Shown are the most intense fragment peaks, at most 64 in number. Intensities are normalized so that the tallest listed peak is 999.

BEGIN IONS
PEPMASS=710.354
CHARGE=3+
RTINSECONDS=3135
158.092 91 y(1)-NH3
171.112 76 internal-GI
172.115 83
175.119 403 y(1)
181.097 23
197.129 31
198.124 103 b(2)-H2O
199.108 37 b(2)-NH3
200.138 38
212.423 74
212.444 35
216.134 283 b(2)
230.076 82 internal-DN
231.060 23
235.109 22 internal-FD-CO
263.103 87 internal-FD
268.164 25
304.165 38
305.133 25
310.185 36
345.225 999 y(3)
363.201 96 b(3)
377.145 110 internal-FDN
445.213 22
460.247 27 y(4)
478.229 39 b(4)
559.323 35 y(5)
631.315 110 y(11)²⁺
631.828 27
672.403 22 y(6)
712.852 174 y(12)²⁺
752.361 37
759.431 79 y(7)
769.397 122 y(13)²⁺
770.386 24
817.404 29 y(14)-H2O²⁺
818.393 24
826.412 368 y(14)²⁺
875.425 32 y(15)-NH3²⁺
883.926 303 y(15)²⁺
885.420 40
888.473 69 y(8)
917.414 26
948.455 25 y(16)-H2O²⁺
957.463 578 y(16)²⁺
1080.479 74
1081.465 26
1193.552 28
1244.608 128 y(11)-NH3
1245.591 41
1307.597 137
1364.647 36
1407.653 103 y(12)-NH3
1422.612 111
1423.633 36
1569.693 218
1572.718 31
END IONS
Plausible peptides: {"SKFDNLYGC(+57.02)RESLVDGIR": "99%"}
Monoisotopic mass: 2128.0371 Da
Explained intensity: 77%
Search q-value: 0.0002
Residues the ladder does not order: S1-K2, G8-R10, G16-I17

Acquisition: Sample: Hyphomicrobium sp. MC8b. Sample conditions: strain: MC8b; material: cells; medium: mineral minimal medium; time: exponential phase; genome: PRJEB40967. The peptides result from digestion with trypsin. What were the spectra measured on? Q Exactive HF.